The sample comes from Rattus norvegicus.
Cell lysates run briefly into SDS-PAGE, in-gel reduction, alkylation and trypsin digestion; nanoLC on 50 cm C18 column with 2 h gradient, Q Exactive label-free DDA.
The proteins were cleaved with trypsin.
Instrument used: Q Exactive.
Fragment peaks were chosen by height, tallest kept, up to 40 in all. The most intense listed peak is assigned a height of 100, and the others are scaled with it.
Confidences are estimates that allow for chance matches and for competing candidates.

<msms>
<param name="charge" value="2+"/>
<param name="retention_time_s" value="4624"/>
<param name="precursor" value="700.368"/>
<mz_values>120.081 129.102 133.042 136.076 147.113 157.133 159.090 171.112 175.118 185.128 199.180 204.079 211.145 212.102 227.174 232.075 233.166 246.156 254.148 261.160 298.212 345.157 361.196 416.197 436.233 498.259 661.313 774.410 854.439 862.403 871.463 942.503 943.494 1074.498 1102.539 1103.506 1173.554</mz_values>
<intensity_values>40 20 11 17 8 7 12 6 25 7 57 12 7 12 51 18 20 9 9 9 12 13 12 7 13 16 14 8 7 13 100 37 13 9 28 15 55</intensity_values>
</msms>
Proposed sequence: ILAC(cam)APLYHWR
Probability: 99%
Lower-ranked matches: n/a
Bond coverage: 9 of 10 | Precursor neutral mass: 1398.721 Da | Order not fixed by the main ion series: none
Assignments: imm. C(cam) (133.04), imm. Y (136.08), int LA-CO (157.13), imm. W (159.09), y1 (175.12), int LA (185.13), a2 (199.18), int AC(cam)-CO (204.08), int PL (211.15), b2 (227.17), int AC(cam) (232.08), b3 (298.21), int LAC(cam) (345.16), y2 (361.20), int LAC(cam)A (416.20), y6(2+) (436.23), y3 (498.26), y4 (661.31), y5 (774.41), y6-NH3 (854.44), y6 (871.46), y7 (942.50), y8 (1102.54), y9 (1173.55)